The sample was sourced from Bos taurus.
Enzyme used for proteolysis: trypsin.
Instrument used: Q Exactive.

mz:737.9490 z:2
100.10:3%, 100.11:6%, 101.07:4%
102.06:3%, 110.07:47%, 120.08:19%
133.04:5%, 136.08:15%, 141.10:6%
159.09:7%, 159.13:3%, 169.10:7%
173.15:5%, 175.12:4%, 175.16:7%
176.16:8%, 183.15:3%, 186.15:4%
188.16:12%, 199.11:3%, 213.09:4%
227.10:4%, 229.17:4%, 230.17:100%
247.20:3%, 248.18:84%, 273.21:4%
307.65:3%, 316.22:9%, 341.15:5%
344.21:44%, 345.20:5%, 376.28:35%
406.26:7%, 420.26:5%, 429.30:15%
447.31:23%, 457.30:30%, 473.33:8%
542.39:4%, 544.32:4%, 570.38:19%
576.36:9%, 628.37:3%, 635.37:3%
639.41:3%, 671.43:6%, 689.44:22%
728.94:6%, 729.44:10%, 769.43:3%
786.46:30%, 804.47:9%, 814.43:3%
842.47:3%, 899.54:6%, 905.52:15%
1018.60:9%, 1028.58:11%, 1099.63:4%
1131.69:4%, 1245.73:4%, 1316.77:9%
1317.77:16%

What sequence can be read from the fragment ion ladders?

Neutral precursor mass: 1473.883 Da, from m/z 737.9490 at charge 2+.

The y ions, taken from the C-terminus, build up from water plus a proton (19.018):
y1 376.28: +357.26 = K(+229.16)
y2 447.31: +71.03 = A
y3 576.36: +129.05 = E
y4 689.44: +113.08 = L/I
y5 804.47: +115.03 = D
y6 905.52: +101.05 = T
y7 1018.60: +113.08 = L/I
y8 1131.69: +113.09 = L/I
Remaining mass between the last y ion and MH+: 343.20 = N with the terminal +229.16

From a start of one proton (1.007), the b ions read from the N-terminal end:
b1 344.21: +343.20 = N with the terminal +229.16
b2 457.30: +113.09 = L/I
b3 570.38: +113.08 = L/I
b4 671.43: +101.05 = T
b5 786.46: +115.03 = D
b6 899.54: +113.08 = L/I
b7 1028.58: +129.04 = E
b8 1099.63: +71.05 = A
Step from the last b ion to MH+ less water: 357.25 = K(+229.16)

Matched peptide: [TMT6plex]-NLLTDLEAK[TMT6plex]. Calculated mass: 1473.881 Da. The mass differences alone cannot distinguish L from I.

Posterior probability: 99%
Fragment annotation: 376.28 y1 | 447.31 y2 | 576.36 y3 | 689.44 y4 | 804.47 y5 | 905.52 y6 | 1018.60 y7 | 1131.69 y8 | 344.21 b1 | 457.30 b2 | 570.38 b3 | 671.43 b4 | 786.46 b5 | 899.54 b6 | 1028.58 b7 | 1099.63 b8 | 769.43 b5-NH3 | 316.22 a1 | 429.30 a2 | 542.39 a3 | 728.94 precursor-H2O^2 | 729.44 precursor-NH3^2 | 102.06 imm(E) | 230.17 intact tag